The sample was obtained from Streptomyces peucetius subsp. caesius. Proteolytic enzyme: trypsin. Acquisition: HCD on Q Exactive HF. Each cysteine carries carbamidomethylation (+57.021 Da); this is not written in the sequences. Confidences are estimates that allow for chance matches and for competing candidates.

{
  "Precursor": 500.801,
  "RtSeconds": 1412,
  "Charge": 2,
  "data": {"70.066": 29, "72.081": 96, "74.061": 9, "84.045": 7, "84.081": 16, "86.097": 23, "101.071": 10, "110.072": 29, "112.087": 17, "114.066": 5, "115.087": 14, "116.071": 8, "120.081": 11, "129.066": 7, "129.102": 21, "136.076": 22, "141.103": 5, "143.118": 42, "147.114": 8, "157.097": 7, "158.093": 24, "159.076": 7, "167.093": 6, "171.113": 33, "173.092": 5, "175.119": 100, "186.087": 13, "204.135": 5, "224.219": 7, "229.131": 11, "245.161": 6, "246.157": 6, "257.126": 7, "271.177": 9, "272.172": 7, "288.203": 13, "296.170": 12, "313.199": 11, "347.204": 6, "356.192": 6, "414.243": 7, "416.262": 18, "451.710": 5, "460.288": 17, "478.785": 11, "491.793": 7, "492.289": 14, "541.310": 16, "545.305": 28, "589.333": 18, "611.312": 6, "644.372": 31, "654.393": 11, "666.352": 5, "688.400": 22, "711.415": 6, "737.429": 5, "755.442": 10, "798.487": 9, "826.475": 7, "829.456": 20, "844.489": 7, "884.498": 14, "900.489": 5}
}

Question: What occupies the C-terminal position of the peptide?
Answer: Arginine, R.

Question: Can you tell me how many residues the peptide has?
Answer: Number of residues: 9.

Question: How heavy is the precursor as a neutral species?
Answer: First m/z − 1.00728, then × 2: 999.587 Da.

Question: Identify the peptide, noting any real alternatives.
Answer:
1. VGRVELTAR 99%

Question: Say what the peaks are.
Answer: 175.119 [y1], 72.081 [imm(V)], 158.093 [y1-NH3], 86.097 [imm(L/I)], 688.400 [y6], 129.102 [a2], 589.333 [y5], 460.288 [y4], 112.087 [imm(R-NH3)], 541.310 [b5], 492.289 [parent-NH3++], 884.498 [y8-NH3], 296.170 [b3-NH3], 229.131 [y2-NH3], 654.393 [b6], 313.199 [b3], 755.442 [b7], 798.487 [a8], 74.061 [imm(T)], 157.097 [b2], 414.243 [y7-NH3++], 84.045 [imm(E-H2O)], 826.475 [b8], 491.793 [parent-H2O++], 347.204 [y3], 246.157 [y2], 173.092 [internal TA], 737.429 [b7-H2O]

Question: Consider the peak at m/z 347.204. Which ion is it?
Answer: Identity of m/z 347.204: y3 - the last 3 residues (TAR), charge 1+.

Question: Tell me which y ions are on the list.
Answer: y1, y2, y3, y4, y5 and y6.

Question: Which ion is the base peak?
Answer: m/z 175.119 is identified as y1, representing the last residue (R), charge 1+.